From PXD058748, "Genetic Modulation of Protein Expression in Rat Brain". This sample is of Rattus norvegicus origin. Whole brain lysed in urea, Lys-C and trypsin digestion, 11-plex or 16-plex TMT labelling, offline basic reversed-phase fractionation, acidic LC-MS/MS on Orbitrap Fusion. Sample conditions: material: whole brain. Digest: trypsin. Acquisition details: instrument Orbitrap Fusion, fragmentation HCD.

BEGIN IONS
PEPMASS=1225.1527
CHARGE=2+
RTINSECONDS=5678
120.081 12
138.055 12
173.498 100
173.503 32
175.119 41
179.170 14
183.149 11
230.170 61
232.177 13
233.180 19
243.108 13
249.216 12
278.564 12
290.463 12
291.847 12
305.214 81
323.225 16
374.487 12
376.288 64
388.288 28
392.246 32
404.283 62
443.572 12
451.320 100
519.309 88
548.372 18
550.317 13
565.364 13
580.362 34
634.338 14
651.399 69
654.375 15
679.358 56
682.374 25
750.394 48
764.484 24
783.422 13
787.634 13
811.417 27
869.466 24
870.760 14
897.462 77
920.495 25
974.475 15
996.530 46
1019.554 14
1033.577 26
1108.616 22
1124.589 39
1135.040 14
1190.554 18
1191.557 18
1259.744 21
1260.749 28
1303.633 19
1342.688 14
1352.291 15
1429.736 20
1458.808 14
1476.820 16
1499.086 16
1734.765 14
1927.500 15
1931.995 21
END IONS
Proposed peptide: (tmtpro)-VDYEYSELLLYQNQVLR
Probability correct: 0.99
Monoisotopic mass: 2448.2861 Da; Precursor mass error: +1.9 ppm; Share of listed intensity explained: 33%; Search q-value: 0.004; From protein: N(alpha)-acetyltransferase 15, NatA auxiliary subunit (Naa15, D3ZD89); Position in protein: 185-201; Neutral mass: 2448.291 Da
Peak assignments: 519.309 -> b2 | 305.214 -> cleaved tag | 376.288 -> a1 | 404.283 -> b1 | 175.119 -> y1 | 1260.749 -> y10+i | 811.417 -> b4 | 1033.577 -> y8 | 682.374 -> b3 | 920.495 -> y7 | 1259.744 -> y10 | 1303.633 -> b8 | 1191.557 -> b7+i | 1190.554 -> b7 | 654.375 -> a3 | 974.475 -> b5 | 1458.808 -> y12-NH3 | 783.422 -> a4
Looks chimeric with: (tmtpro)-STGEAFVQFASQEIAEK(tmtpro), charge 2, m/z 1225.66; its peaks: 451.320 -> y1 | 550.317 -> b3 | 580.362 -> y2 | 651.399 -> y3 | 679.358 -> b4 | 750.394 -> b5 | 764.484 -> y4 | 897.462 -> b6 | 996.530 -> b7 | 1108.616 -> y7 | 1124.589 -> b8 | 1342.688 -> b10 | 1429.736 -> b11